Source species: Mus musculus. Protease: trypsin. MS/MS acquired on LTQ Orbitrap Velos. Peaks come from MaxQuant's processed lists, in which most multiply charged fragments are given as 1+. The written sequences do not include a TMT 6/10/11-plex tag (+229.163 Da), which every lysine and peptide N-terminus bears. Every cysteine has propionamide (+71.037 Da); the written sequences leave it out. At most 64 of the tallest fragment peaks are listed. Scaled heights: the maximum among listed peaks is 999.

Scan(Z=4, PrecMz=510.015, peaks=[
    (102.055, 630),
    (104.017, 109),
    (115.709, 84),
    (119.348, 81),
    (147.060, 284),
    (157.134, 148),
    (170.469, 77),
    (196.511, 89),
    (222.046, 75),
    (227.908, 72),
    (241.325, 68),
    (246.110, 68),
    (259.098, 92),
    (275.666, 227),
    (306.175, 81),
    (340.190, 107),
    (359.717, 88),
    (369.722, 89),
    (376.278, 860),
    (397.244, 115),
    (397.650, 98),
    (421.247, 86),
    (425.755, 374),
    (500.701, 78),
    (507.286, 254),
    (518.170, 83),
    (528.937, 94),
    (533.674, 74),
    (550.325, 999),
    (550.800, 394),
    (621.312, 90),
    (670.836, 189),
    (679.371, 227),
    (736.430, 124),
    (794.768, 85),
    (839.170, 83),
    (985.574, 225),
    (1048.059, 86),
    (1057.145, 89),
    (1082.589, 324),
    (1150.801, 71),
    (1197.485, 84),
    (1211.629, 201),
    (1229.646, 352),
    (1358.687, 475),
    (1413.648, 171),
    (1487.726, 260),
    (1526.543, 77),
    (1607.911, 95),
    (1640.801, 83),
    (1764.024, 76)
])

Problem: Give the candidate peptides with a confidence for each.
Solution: IIHEAGYSEEECK
Probability: 99%

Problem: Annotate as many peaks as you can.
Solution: 102.055 -> imm. E, 275.666 -> y2++, 340.190 -> y3++, 376.278 -> y1, 397.244 -> b5++, 425.755 -> b6++, 507.286 -> b7++, 550.325 -> y2, 550.800 -> b8++, 670.836 -> b10-H2O++, 679.371 -> y3, 1082.589 -> b8-H2O, 1211.629 -> b9-H2O, 1229.646 -> b9, 1358.687 -> b10, 1487.726 -> b11

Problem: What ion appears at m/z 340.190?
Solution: The identity of the m/z 340.190 peak is y3++: the last 3 residues (ECK), charge 2+.

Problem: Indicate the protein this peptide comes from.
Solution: Guanine nucleotide-binding protein G(i) subunit alpha-1 (Gnai1, B2RSH2), residues 55 to 67.

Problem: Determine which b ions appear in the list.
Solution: b5, b6, b7, b8, b9, b10 and b11.

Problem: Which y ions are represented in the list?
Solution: y1, y2 and y3.